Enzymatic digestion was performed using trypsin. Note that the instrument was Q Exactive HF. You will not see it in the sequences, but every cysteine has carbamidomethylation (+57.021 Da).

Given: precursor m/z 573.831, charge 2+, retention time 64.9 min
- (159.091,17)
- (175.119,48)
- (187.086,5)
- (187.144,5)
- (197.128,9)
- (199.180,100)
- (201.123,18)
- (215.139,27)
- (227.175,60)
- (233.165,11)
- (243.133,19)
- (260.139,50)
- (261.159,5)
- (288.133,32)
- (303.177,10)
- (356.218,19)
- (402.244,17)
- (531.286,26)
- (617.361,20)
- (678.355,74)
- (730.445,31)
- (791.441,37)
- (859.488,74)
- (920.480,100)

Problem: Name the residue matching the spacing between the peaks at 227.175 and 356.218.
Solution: It works out to 129.043, which fits glutamate (E) (residue mass 129.043).

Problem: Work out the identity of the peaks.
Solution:
175.119  y1
199.180  a2
215.139  int(LE-CO)
227.175  b2
233.165  int(LF-CO)
243.133  int(LE)
261.159  int(LF)
303.177  y3
356.218  b3
402.244  y4
531.286  y5
678.355  y6
791.441  y7
920.480  y8

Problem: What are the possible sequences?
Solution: LLELFEVAGR, probability 99%